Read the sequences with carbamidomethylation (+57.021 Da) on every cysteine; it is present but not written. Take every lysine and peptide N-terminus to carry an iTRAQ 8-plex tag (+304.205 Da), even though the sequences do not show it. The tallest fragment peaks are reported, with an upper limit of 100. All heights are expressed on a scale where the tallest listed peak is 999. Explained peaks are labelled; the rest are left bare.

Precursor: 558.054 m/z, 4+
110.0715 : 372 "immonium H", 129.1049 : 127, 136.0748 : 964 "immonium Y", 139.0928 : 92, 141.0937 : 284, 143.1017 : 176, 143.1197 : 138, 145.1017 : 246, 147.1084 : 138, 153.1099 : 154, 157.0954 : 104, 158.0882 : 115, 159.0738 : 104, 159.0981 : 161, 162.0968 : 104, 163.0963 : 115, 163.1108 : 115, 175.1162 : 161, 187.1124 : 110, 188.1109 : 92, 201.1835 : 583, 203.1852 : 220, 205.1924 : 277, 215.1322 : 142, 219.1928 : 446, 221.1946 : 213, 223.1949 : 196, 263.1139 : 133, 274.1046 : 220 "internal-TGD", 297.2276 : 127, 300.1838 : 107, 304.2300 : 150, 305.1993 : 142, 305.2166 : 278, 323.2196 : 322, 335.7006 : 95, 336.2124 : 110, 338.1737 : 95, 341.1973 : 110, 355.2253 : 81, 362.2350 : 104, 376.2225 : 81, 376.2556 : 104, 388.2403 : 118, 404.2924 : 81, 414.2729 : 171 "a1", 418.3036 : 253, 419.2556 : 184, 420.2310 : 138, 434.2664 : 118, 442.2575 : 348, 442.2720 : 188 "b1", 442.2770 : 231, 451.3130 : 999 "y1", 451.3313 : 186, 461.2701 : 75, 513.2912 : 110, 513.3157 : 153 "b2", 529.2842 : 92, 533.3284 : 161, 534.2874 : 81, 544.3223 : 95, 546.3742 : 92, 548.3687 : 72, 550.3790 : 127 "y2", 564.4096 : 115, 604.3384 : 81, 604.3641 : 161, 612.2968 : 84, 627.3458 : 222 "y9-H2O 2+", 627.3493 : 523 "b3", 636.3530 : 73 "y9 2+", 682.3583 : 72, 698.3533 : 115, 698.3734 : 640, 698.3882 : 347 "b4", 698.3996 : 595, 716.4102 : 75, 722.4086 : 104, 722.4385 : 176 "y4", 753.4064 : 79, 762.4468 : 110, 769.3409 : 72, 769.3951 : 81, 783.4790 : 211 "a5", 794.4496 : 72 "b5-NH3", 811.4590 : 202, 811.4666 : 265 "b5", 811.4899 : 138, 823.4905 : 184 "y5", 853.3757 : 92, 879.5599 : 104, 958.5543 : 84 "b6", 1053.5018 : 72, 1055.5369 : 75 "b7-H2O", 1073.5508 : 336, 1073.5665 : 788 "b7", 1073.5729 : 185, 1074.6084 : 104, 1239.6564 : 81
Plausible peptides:
* HANALFDYAVTGDVK (0.99)
Modified residues: only the fixed ones
Monoisotopic mass: 2228.2051 Da
Bonds covered: 11 of 14
From protein: Nuclear factor NF-kappa-B p105 subunit (NFKB1, A0ABI7YP10)
Residues: 509-523
Precursor neutral mass: 2228.187 Da

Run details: The sample comes from Felis catus. The sample: time: 7 days post-infection. The digesting enzyme was trypsin. Instrument of acquisition: TripleTOF 5600.